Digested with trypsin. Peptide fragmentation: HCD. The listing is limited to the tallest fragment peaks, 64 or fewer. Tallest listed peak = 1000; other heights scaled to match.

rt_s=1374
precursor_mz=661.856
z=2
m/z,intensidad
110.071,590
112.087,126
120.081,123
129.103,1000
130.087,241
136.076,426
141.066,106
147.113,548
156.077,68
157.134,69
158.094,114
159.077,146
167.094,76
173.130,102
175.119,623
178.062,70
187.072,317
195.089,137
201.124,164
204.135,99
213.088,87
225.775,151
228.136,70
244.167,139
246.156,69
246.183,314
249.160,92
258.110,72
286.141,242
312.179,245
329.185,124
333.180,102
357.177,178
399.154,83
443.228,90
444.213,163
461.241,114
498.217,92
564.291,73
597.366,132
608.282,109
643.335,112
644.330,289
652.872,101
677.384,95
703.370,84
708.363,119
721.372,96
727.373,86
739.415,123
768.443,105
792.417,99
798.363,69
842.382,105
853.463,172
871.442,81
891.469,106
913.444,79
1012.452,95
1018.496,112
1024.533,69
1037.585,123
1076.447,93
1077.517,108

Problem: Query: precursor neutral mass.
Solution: Multiplying (m/z − 1.00728) by 2 gives a neutral mass of 1321.697 Da.

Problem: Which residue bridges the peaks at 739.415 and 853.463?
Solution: The gap is 114.048, which matches asparagine (N), residue mass 114.043.

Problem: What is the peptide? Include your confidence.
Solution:
1) GEVAINHQIDVK [0.99]

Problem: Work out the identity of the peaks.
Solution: 110.071 (imm(H)); 129.103 (y1-18); 130.087 (y1-17); 147.113 (y1); 159.077 (a2); 187.072 (b2); 246.183 (y2); 286.141 (b3); 329.185 (a4); 357.177 (b4); 703.370 (b7-18); 721.372 (b7); 739.415 (y6); 853.463 (y7); 1037.585 (y9); 1077.517 (b10)

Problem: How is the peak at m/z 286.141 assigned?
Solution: mz=286.141; ion=b3; description=the first 3 residues (GEV), charge 1+

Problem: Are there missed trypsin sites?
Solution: No, none.

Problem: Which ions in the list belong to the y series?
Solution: y1, y2, y6, y7 and y9.

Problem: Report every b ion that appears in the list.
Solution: b2, b3, b4, b7 and b10.